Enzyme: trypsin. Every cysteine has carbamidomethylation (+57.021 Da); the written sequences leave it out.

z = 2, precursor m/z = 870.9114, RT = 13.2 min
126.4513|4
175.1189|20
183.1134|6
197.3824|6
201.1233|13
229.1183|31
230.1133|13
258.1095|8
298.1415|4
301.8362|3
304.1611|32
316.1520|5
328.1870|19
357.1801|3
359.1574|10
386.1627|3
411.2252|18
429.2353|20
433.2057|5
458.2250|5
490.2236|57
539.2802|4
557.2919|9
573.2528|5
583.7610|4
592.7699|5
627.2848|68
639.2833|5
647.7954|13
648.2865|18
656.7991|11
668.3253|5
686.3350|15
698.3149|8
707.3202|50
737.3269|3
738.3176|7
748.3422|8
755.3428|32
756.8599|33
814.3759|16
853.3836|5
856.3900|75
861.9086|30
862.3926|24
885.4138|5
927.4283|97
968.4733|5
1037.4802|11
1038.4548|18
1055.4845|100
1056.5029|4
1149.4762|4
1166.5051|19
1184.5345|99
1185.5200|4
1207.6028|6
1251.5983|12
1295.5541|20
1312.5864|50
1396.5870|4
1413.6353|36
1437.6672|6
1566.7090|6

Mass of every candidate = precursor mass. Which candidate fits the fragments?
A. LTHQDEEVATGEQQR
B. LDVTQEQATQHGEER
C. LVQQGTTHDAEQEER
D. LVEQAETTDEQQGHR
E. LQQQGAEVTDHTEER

Candidate B.

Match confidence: firm
Peak identities:
175.1189,y1
304.1611,y2
433.2057,y3
490.2236,y4
627.2848,y5
755.3428,y6
856.3900,y7
927.4283,y8
1055.4845,y9
1184.5345,y10
592.7699,y10++
1312.5864,y11
656.7991,y11++
1413.6353,y12
707.3202,y12++
756.8599,y13++
814.3759,y14++
229.1183,b2
328.1870,b3
429.2353,b4
557.2919,b5
686.3350,b6
1251.5983,b11
1437.6672,b13
1566.7090,b14
737.3269,y6-H2O
738.3176,y6-NH3
1037.4802,y9-H2O
1038.4548,y9-NH3
1166.5051,y10-H2O
583.7610,y10-H2O++
1295.5541,y11-NH3
647.7954,y11-H2O++
648.2865,y11-NH3++
698.3149,y12-H2O++
748.3422,y13-NH3++
411.2252,b4-H2O
539.2802,b5-H2O
668.3253,b6-H2O
968.4733,b9-H2O
201.1233,a2
861.9086,parent-H2O++
862.3926,parent-NH3++
230.1133,int TQ
258.1095,int QE
298.1415,int DVT-H2O
316.1520,int DVT
359.1574,int TQE
458.2250,int VTQE